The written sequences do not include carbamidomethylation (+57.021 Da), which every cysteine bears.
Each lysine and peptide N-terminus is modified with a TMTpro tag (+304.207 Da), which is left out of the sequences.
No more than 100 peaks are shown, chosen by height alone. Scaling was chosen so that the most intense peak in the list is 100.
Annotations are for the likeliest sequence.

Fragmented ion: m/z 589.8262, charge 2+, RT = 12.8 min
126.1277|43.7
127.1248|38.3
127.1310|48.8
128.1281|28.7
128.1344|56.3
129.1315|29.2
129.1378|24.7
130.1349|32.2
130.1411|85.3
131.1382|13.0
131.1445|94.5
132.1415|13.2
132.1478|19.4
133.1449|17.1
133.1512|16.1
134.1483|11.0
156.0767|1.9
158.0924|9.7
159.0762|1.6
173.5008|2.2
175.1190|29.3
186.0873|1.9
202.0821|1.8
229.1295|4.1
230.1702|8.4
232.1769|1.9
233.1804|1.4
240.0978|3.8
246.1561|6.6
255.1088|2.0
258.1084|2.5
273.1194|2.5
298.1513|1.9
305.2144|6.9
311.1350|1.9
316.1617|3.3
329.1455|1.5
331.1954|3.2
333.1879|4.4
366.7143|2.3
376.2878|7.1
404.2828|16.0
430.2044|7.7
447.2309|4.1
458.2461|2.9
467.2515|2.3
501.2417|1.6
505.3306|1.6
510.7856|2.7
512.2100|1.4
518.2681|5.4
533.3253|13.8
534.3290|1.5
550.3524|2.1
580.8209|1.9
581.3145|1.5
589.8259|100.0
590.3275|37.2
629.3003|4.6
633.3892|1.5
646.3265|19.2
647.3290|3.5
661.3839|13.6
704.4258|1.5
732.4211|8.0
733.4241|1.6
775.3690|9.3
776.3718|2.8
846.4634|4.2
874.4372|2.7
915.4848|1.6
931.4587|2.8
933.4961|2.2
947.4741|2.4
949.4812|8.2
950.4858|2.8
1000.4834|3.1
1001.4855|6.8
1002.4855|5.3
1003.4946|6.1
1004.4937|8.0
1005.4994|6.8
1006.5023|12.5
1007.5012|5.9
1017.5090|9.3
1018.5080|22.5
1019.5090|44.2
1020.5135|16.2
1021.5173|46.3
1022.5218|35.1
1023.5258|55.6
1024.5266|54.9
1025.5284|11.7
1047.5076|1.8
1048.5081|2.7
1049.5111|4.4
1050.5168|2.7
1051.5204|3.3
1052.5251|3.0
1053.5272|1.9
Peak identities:
p++ 589.8259
reporter 131.1445
reporter 130.1411
reporter 128.1344
reporter 127.1310
reporter 126.1277
reporter 127.1248
p++ iso1 590.3275
reporter 130.1349
y1 175.1190
reporter 129.1315
reporter 128.1281
reporter 129.1378
reporter 132.1478
y6 646.3265
reporter 133.1449
reporter 133.1512
b1 404.2828
b2 533.3253
b3 661.3839
reporter 132.1415
reporter 131.1382
reporter 134.1483
y1-NH3 158.0924
y7 775.3690
b4 732.4211
y4-NH3 430.2044
a1 376.2878
tag ion 305.2144
y2 246.1561
y5 518.2681
y6-NH3 629.3003
y3 333.1879
b5 846.4634
y4 447.2309
y2-NH3 229.1295
y6 iso1 647.3290
y3-NH3 316.1617
y7 iso1 776.3718
internal-ANS 273.1194
b6 933.4961
internal-ANS-H2O 255.1088
internal-EQA-H2O 311.1350
p-H2O++ 580.8209
y5-NH3 501.2417
a2 505.3306
b4 iso1 733.4241
b6-H2O 915.4848
internal-EQA 329.1455
b2 iso1 534.3290
a3 633.3892
a4 704.4258
p-NH3++ 581.3145
Best hit: VEQANSAR
ID confidence: confident, 99%
Calculated monoisotopic mass: 1177.6376 Da; Backbone bonds with an ion: 7 of 7; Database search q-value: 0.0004; Measured neutral mass: 1177.638 Da

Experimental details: The biological source of the sample is Rattus norvegicus. Experimental condition: material: whole brain. The proteins had been digested by trypsin. Peptides were fragmented with HCD and the spectra were recorded on Orbitrap Fusion.